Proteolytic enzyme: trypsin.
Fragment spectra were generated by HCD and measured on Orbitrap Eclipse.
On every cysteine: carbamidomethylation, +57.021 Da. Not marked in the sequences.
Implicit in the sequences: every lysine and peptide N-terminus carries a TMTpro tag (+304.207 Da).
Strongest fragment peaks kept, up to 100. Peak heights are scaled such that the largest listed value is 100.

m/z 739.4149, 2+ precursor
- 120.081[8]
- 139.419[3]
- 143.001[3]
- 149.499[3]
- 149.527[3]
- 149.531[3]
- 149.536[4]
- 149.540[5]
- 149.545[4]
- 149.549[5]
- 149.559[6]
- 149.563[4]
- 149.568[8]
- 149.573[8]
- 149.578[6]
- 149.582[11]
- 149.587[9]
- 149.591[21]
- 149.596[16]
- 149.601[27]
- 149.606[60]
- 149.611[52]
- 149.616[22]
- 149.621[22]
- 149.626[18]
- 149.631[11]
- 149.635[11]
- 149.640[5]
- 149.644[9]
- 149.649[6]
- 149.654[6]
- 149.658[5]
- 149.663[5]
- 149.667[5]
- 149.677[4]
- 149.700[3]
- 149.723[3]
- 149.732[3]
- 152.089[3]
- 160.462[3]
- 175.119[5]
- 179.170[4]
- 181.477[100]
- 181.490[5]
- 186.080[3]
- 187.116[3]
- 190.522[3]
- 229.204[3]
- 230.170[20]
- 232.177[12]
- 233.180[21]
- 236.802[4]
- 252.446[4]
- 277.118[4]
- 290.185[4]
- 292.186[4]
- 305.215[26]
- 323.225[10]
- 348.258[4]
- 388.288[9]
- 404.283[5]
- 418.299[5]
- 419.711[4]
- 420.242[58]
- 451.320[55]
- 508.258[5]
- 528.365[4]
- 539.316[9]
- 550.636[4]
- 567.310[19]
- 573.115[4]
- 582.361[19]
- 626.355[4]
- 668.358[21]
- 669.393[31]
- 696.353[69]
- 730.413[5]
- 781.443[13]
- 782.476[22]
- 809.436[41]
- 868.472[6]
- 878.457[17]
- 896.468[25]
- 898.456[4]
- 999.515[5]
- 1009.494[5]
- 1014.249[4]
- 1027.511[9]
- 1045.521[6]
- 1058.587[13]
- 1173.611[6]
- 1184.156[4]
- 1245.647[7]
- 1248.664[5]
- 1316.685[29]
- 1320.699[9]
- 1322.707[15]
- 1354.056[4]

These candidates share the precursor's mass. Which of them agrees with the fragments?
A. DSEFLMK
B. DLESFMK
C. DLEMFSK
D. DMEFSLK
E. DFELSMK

E

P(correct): 99%
Marked peaks:
696.35	b3
420.24	b1
451.32	y1
809.44	b4
669.39	y3
305.22	whole tag
896.47	b5
782.48	y4
668.36	a3
567.31	b2
582.36	y2
878.46	b5-H2O
781.44	a4
1058.59	y6
1027.51	b6
539.32	a2
120.08	immonium F
868.47	a5
1009.49	b6-H2O
730.41	parent-H2O²⁺
999.52	a6